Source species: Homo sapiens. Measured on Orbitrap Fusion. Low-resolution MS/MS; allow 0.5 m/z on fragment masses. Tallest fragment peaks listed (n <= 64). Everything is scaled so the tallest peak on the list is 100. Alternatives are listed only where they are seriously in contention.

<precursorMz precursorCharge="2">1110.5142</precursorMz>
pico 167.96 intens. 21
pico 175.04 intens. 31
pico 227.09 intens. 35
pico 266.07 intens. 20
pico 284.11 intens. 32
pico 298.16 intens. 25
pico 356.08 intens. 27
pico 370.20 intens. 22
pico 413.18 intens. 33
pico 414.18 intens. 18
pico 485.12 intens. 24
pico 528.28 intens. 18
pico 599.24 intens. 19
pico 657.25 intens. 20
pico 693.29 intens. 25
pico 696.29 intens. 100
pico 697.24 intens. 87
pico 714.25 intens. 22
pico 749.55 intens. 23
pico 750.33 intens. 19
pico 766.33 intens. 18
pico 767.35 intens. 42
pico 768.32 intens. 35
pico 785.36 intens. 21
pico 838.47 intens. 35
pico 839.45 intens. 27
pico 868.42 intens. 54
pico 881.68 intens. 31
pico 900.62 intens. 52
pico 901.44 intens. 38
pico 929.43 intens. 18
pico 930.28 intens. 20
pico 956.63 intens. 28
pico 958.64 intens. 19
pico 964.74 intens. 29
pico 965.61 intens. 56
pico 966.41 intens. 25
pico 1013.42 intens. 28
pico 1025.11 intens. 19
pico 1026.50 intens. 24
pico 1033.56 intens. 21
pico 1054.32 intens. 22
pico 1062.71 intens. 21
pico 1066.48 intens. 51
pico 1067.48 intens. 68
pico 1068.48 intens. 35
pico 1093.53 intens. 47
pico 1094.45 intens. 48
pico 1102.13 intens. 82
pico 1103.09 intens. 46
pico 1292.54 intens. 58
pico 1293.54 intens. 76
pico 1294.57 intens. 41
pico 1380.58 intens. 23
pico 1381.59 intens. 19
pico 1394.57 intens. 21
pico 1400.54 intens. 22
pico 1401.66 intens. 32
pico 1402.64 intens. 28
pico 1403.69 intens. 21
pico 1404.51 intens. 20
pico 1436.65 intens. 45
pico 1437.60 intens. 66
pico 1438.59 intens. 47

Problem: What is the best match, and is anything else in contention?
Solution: GPEEEEIGSPEPMAAPASASQK(+8.01) (0.99)

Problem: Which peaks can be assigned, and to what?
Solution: y3 at 370.20, y5 at 528.28, y6 at 599.24, y7 at 696.29, y8 at 767.35, y9 at 838.47, y11 at 1066.48, y13 at 1292.54, y15 at 1436.65, y20²⁺ at 1033.56, b3 at 284.11, b4 at 413.18, b3-H2O or y2-NH3 at 266.07, b7-H2O or y16-H2O²⁺ at 766.33